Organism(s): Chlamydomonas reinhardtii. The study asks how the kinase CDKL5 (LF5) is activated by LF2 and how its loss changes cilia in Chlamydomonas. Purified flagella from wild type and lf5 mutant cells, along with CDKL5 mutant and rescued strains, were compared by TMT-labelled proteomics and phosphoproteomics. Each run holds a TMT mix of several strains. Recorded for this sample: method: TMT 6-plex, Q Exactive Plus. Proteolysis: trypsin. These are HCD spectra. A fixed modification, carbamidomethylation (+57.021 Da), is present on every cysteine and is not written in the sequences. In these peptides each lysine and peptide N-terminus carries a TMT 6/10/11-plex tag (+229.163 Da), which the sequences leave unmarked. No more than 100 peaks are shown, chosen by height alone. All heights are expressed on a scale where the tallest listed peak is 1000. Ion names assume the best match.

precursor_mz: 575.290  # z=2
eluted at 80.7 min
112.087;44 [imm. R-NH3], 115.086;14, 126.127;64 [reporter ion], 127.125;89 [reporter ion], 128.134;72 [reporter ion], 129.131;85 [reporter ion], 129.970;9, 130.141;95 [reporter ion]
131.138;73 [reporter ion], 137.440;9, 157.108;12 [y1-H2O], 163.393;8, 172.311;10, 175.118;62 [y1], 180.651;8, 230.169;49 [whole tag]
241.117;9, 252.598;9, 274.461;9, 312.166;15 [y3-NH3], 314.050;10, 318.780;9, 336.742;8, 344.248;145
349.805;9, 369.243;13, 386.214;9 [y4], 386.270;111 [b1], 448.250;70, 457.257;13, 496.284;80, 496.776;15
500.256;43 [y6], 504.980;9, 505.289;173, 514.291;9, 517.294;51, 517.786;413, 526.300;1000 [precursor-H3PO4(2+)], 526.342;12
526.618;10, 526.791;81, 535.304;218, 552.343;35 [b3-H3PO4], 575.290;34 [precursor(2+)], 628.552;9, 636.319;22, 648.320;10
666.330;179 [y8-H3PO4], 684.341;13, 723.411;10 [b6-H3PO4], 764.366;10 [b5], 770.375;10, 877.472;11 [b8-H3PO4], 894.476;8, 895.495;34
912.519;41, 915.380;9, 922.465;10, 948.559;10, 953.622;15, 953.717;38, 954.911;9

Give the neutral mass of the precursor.
Taking the proton mass 1.00728 off the m/z and then multiplying by 2 gives 1148.565 Da.

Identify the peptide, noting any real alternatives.
RPS[+79.9663]GGGPGR, secure

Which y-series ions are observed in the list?
y1, y4 and y6.

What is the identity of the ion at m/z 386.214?
The annotation at m/z 386.214 is y4, which stands for the last 4 residues (GPGR), charge 1+.